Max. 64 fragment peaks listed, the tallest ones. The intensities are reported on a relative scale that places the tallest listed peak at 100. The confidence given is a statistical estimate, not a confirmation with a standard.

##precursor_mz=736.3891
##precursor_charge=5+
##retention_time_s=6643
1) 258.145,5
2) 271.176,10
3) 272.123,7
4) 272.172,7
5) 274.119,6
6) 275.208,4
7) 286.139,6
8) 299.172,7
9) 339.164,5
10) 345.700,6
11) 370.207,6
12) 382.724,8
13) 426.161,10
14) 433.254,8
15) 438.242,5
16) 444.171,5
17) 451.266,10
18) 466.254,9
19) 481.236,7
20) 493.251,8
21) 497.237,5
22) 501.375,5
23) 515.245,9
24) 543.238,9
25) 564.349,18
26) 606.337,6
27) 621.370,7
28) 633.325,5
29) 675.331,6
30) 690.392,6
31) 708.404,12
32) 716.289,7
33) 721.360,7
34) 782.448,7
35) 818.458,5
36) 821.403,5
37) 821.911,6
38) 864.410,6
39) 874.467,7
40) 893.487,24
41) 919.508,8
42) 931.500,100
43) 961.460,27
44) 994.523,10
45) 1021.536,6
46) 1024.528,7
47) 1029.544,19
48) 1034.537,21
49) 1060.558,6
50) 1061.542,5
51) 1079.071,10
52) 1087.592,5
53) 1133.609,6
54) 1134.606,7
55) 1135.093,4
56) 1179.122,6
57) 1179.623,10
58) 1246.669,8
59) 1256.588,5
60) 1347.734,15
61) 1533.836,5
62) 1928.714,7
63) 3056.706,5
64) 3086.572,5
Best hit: HVTIIGSGQMGAGIAQVAASTGHSVTLVDTSDDILKK
Certainty: 90%
Modifications: none | Elemental formula: C157H265N45O54S | Calculated monoisotopic mass: 3676.9094 Da | Matched intensity: 37%
Peak annotations: {"275.208": "y2", "501.375": "y4", "818.458": "y7", "919.508": "y8", "1034.537": "y9", "1133.609": "y10", "1347.734": "y12", "1533.836": "y14", "1029.544": "y20 2+", "1079.071": "y21 2+", "451.266": "b4", "564.349": "b5", "621.370": "b6", "708.404": "b7", "893.487": "b9", "1024.528": "b10", "433.254": "b4-H2O", "690.392": "b7-H2O", "345.700": "b7-H2O 2+", "438.242": "b9-H2O 2+", "258.145": "int IGS", "299.172": "int AQV", "370.207": "int GIAQ", "1134.606": "y10 isotope"}
Likely co-fragmented peptide: GEVAYIDGQVLVPPGYGEDVK/3 at m/z 735.71, with b3 286.139, b6 633.325, y8 864.410, y9 961.460

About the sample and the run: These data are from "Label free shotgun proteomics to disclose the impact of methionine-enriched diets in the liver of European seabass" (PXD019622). The sample comes from Dicentrarchus labrax. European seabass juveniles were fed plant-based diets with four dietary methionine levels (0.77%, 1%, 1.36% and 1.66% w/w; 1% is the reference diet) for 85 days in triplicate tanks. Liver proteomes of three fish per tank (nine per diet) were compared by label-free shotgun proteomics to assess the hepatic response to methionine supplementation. Conditions of this sample: material: liver; time: 85 days of feeding. The protein sample was treated with trypsin for digestion. Instrument used: Q Exactive.